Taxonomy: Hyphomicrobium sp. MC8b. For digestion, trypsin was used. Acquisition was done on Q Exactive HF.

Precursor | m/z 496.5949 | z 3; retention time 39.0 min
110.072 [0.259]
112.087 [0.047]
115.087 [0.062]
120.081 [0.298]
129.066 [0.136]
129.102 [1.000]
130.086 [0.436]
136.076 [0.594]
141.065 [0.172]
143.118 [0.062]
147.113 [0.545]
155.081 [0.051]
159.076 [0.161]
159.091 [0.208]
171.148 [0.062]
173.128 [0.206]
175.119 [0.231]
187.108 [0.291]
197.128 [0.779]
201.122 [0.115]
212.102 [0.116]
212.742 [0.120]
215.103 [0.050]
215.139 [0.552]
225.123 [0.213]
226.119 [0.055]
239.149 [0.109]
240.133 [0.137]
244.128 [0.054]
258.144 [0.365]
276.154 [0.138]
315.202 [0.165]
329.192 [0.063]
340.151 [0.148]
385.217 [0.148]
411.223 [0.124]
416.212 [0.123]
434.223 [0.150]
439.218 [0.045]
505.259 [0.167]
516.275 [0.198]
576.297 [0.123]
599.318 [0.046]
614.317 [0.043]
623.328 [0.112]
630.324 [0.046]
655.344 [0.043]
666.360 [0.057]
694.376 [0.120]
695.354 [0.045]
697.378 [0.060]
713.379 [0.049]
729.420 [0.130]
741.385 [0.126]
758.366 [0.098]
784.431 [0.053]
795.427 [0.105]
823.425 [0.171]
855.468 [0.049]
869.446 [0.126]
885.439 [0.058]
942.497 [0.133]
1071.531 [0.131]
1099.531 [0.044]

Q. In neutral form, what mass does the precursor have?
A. With 1.00728 as the proton mass, (m/z − 1.00728) × 3 = 1486.763 Da.

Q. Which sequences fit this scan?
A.
1. ELDVVREAAAGTEK (secure, 99%)

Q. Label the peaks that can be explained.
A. 112.087: Imm-R-NH3; 129.102: y(1)-H2O; 130.086: y(1)-NH3; 147.113: y(1); 215.139: a(2); 225.123: b(2)-H2O; 244.128: y(5)-H2O++; 258.144: y(2)-H2O; 276.154: y(2); 340.151: b(3)-H2O; 385.217: internal VRE; 416.212: y(4)-H2O; 434.223: y(4); 439.218: b(4)-H2O; 505.259: y(5); 516.275: y(10)++; 576.297: y(6); 614.317: y(12)-H2O++; 623.328: y(12)++; 758.366: y(8)-H2O; 823.425: b(7)-H2O

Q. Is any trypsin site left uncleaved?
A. Missed cleavage count: 1; located after R6.

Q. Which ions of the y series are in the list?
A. y1, y2, y4, y5, y6, y10 and y12.

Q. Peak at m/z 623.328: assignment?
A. Ion y(12)++ is the peak at m/z 623.328: the last 12 residues (DVVREAAAGTEK), charge 2+.

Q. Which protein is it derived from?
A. Adenylosuccinate synthetase (purA, A0A1I7MZU5, Hyphomicrobium facile), residues 113 to 126.